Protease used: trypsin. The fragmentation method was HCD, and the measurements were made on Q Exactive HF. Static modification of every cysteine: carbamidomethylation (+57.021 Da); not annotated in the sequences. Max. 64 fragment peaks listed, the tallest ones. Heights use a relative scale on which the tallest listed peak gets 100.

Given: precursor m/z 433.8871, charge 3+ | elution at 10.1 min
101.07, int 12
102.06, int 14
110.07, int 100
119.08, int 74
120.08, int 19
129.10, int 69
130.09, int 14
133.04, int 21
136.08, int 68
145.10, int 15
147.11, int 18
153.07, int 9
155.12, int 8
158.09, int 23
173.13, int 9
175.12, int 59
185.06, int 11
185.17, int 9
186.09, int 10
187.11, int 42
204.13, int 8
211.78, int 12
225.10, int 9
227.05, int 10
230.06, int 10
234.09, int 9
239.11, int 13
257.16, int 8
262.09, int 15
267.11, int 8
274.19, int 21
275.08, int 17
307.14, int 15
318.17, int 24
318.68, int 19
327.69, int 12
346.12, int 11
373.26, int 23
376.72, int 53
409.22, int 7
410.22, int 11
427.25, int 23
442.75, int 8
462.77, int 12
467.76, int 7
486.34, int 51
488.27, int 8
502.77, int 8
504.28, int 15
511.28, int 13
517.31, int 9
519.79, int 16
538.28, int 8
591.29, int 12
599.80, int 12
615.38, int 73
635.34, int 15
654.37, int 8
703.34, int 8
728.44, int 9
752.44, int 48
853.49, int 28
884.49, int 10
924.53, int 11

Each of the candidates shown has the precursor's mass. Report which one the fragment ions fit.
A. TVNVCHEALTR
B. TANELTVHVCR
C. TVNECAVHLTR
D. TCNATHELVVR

Result: D, TCNATHELVVR.

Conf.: confident, 99%
Peaks accounted for: 102.06 [immonium E], 110.07 [immonium H], 133.04 [immonium C(cam)], 158.09 [y1-NH3], 175.12 [y1], 186.09 [int(NA)], 234.09 [a2], 239.11 [int(TH)], 257.16 [y2-NH3], 262.09 [b2], 267.11 [int(HE)], 274.19 [y2], 275.08 [int(CN)], 346.12 [int(CNA)], 373.26 [y3], 376.72 [y6^2], 427.25 [y7^2], 462.77 [y8^2], 486.34 [y4], 511.28 [y9-NH3^2], 519.79 [y9^2], 591.29 [y10-NH3^2], 599.80 [y10^2], 615.38 [y5], 752.44 [y6], 853.49 [y7], 924.53 [y8]